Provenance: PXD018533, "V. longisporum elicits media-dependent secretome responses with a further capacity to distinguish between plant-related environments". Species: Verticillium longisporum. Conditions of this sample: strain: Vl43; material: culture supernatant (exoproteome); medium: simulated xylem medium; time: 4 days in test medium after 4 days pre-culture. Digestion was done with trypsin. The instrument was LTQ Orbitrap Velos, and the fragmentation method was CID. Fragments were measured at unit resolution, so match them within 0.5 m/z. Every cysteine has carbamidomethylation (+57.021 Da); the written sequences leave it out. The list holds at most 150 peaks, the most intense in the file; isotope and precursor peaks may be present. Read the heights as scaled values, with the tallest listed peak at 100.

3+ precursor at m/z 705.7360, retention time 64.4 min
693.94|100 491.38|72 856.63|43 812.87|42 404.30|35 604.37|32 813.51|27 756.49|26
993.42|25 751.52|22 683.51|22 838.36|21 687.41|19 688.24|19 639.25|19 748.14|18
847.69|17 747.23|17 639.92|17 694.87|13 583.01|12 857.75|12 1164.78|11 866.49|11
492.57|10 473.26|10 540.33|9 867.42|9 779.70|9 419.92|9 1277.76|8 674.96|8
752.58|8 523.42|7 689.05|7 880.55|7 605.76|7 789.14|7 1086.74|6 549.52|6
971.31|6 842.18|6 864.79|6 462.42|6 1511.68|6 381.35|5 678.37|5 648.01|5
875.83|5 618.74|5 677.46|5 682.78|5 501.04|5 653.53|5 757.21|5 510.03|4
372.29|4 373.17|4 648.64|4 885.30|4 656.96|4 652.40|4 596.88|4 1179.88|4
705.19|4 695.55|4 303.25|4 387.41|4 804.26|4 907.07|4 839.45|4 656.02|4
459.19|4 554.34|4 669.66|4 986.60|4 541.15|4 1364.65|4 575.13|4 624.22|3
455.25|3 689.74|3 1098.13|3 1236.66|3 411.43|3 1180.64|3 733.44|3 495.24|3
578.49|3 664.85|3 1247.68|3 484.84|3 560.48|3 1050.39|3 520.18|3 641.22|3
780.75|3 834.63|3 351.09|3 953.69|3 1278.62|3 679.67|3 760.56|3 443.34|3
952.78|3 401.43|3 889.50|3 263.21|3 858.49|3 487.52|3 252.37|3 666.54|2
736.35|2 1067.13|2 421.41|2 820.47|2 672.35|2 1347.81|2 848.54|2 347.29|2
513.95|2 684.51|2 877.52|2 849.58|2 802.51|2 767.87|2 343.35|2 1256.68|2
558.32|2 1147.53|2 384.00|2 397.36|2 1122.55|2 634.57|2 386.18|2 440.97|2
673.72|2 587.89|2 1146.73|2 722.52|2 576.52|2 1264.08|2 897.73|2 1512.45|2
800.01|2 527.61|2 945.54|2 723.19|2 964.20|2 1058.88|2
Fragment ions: 303.25 y2 +QR, 404.30 y3 +T, 491.38 y4 +S, 604.37 y5 +L, 751.52 y6 +F, 419.92 y7^2 +S, 674.96 y13^2, 866.49 y18^2, 540.33 b6, 880.55 b10, 1164.78 b14, 583.01 b14^2, 1277.76 b15 +L, 639.25 b15^2, 756.49 b17^2 +SF, 812.87 b18^2 +L, 856.63 b19^2 +S, 473.26 y4-H2O, 779.70 y16-H2O^2, 847.69 b19-H2O^2, 838.36 y7 or y17^2, 492.57 y4 iso1, 541.15 b6 iso1, 752.58 y6 iso1, 1278.62 b15 iso1
Plausible peptides:
#1 IGNVGVGGLLLGGGLSFLSTQR - 0.99
Share of listed intensity explained: 40%; Stretches of unproven order: I1-V4, G5-V6, G7-L9, L11-G14, Q21-R22